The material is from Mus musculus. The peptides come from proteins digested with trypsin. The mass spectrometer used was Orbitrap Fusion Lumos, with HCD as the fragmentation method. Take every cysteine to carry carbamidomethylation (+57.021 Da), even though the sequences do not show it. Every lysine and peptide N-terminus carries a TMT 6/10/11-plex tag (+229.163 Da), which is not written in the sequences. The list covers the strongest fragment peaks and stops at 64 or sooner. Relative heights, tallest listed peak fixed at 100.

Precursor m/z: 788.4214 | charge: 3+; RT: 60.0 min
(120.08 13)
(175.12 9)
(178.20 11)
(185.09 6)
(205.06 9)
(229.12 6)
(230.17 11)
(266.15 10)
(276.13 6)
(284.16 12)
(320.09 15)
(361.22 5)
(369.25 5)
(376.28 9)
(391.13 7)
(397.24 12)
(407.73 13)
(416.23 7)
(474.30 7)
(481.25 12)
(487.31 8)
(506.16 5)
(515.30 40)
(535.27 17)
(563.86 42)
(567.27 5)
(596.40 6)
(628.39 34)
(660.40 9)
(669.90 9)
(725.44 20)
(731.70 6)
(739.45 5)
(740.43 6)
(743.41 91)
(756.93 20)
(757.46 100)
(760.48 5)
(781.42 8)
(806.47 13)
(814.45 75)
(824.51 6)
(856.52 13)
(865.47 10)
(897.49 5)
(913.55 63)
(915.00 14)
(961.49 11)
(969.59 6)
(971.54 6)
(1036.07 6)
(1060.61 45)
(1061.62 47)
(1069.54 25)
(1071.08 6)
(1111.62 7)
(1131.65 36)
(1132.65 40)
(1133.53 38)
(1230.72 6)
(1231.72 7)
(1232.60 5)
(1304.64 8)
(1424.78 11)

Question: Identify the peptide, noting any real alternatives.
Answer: EGVLDAM(+15.99)GDVAFGVPSVIVSR
Estimated confidence: high, 99%

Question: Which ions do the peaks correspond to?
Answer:
120.08	immonium F
175.12	y1
185.09	int(PS)
205.06	int(M(+15.99)G)
229.12	int(LD)
230.17	cleaved tag
266.15	int(VPS-H2O)
276.13	int(AFG)
284.16	int(VPS)
320.09	int(M(+15.99)GD)
361.22	y3
391.13	int(DAM(+15.99)G)
397.24	int(PSVI)
416.23	b2
474.30	y4
487.31	a3
515.30	b3
628.39	b4
660.40	y6
739.45	y7-H2O
740.43	y7-NH3
743.41	b5
757.46	y7
814.45	b6
856.52	y8
897.49	b7-CH4SO
913.55	y9
961.49	b7
1060.61	y10
1061.62	y10 isotope
1069.54	b9-CH4SO
1131.65	y11
1132.65	y11 isotope
1133.53	b9
1230.72	y12
1231.72	y12 isotope
1232.60	b10

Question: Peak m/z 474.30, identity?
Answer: For m/z 474.30, the assignment is y4: the last 4 residues (IVSR), charge 1+.

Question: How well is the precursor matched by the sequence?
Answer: That is an error of +0.8 ppm, since the calculated m/z is 788.4208.

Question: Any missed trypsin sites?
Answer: No site was missed.